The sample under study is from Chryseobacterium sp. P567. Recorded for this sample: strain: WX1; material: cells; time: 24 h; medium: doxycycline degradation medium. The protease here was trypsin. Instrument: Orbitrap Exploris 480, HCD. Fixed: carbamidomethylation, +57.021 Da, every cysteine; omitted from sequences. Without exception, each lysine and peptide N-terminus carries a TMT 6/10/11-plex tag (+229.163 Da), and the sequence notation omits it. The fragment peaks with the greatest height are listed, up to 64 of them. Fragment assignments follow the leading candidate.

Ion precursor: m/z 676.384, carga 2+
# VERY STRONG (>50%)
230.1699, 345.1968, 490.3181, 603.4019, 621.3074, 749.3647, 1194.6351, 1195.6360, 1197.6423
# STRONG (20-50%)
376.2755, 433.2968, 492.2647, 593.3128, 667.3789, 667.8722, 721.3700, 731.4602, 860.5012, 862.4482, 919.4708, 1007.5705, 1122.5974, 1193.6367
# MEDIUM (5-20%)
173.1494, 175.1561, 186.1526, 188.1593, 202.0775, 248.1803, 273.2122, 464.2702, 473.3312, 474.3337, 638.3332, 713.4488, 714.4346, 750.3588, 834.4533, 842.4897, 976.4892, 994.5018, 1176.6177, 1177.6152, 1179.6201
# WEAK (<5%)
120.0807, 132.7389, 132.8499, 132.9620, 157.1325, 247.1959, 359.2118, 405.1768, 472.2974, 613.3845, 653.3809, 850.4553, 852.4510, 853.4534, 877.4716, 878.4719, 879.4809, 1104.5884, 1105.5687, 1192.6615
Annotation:
120.0807 → imm(F)
230.1699 → whole tag
345.1968 → b1
376.2755 → y1
405.1768 → internal-FEQ
433.2968 → y2
464.2702 → a2
490.3181 → y3
492.2647 → b2
593.3128 → a3
603.4019 → y4
621.3074 → b3
667.3789 → parent-H2O++
667.8722 → parent-NH3++
714.4346 → y5-NH3
721.3700 → a4
731.4602 → y5
749.3647 → b4
834.4533 → a5
842.4897 → y6-H2O
860.5012 → y6
862.4482 → b5
919.4708 → b6
976.4892 → b7
1007.5705 → y7
Plausible peptides:
  DFEQLGGK, probability 99%
Modified residues: only the fixed ones
Chemical formula: C55[13C]8H100N12[15N]2O18
Theoretical neutral mass: 1350.7549 Da
Bond coverage: 7 of 7
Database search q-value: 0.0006